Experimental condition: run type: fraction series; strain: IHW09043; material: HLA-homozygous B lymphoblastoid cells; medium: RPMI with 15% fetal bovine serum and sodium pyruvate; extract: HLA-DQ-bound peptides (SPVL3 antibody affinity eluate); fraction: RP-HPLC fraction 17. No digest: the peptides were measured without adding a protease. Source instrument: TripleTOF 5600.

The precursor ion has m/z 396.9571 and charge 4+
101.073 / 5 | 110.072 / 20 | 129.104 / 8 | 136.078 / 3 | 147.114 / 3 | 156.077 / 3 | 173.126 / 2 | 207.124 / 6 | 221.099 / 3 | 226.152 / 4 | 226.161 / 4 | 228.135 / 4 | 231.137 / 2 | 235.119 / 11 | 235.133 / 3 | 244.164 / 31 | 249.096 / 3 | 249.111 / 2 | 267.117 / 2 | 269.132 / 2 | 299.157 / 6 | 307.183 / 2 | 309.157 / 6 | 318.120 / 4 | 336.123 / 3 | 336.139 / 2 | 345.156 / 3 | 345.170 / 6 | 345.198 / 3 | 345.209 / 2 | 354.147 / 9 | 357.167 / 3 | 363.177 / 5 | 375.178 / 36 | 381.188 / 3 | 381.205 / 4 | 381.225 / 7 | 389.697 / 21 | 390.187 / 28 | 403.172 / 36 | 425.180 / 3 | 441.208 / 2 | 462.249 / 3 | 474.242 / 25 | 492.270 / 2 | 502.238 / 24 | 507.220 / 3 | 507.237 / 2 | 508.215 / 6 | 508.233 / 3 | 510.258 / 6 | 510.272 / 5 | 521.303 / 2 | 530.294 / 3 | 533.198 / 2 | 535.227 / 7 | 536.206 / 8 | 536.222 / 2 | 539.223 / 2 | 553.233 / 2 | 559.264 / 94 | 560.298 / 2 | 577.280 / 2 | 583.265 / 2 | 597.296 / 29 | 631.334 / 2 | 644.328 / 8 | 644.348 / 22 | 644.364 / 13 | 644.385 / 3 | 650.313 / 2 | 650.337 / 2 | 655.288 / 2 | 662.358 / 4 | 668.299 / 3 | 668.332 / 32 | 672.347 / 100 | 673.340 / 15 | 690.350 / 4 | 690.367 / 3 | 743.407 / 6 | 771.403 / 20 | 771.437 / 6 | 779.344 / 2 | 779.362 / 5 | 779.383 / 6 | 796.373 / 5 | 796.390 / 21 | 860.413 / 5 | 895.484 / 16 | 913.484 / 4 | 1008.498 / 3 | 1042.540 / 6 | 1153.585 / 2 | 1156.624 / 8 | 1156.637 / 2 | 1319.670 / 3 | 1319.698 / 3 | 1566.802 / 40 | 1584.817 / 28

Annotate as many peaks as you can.
m/z 147.114: y1 +K
m/z 244.164: y2 +P
m/z 381.225: y3 +H
m/z 510.272: y4 +E
m/z 597.296: y5 +S
m/z 299.157: y5 2+
m/z 668.332: y6 +A
m/z 796.390: y7 +Q
m/z 895.484: y8 +V
m/z 577.280: b6
m/z 690.350: b7 +L
m/z 129.104: y1-H2O
m/z 226.152: y2-H2O
m/z 492.270: y4-H2O
m/z 650.337: y6-H2O
m/z 779.362: y7-NH3
m/z 389.697: y7-H2O 2+
m/z 390.187: y7-NH3 2+
m/z 403.172: b4-H2O
m/z 502.238: b5-H2O
m/z 559.264: b6-H2O
m/z 672.347: b7-H2O
m/z 771.403: b8-H2O
m/z 662.358: a7
m/z 1584.817: parent
m/z 207.124: int(PH-CO)
m/z 228.135: int(VQ)
m/z 235.119: int(PH)
m/z 354.147: int(SEH)
m/z 425.180: int(ASEH)
m/z 101.073: Imm-Q
m/z 110.072: Imm-H
m/z 673.340: b7-H2O iso1

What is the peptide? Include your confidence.
EGPHVGLVQASEHPK
Match probability: 99%
Alternative assignments: n/a

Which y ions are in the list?
y1, y2, y3, y4, y5, y6, y7 and y8.

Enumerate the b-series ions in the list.
b6 and b7.

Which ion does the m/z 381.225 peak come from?
That's y3 at m/z 381.225, in other words the last 3 residues (HPK), charge 1+.